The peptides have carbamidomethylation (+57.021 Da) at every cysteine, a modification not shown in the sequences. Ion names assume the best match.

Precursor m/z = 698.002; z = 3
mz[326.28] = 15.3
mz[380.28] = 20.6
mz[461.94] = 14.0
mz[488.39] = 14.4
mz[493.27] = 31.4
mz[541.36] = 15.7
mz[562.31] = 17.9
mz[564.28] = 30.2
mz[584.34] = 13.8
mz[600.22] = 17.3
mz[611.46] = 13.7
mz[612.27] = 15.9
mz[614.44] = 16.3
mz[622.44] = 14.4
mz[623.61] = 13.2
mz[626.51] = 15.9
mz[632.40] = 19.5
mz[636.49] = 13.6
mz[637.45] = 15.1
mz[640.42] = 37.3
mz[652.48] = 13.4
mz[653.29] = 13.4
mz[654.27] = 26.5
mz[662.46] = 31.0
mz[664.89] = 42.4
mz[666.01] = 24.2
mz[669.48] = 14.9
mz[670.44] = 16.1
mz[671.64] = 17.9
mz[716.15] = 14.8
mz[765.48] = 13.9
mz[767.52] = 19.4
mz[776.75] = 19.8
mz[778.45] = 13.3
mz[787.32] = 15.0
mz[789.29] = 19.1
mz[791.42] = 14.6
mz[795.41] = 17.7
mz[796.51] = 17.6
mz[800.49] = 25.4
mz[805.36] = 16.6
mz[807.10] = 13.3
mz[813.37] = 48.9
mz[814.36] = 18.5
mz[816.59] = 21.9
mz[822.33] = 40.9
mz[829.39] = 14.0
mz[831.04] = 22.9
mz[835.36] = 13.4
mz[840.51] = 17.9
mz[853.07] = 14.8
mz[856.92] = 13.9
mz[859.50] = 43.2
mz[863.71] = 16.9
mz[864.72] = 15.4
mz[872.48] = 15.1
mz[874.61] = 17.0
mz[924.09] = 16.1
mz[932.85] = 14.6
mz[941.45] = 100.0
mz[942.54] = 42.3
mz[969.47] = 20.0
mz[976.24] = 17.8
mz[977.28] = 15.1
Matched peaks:
380.28,y3 +QAR(+6)
493.27,y4 +L
564.28,y5 +A
822.33,y7 +EE
969.47,y8 +M(ox)
640.42,y10^2+ +YF
813.37,b7
562.31,b9^2+ +YF
800.49,b13^2+
856.92,b14^2+ +L
805.36,y7-NH3
814.36,b7 isotope
Rank 1: QQWDAAIYFM(ox)EEALQAR(+6)
Confidence in the match: firm
Modifications: oxidation on M10 and a heavy SILAC label on R17; Elemental formula: C87[13C]6H136N24O29S; Protein match: Dynamin-like GTPase OPA1, mitochondrial (OPA1, O60313)

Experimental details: The sample was prepared from Homo sapiens. The sample: strain: RPE-1; material: cell lysate; extract: GFP nanotrap immunoprecipitation; silac channels: GFP (light), GFP-SNX3 (medium), GFP-SNX12 (heavy). Protease for the digest: trypsin. Spectra were recorded on LTQ Orbitrap Velos using CID fragmentation. Low-resolution MS/MS; allow 0.5 m/z on fragment masses.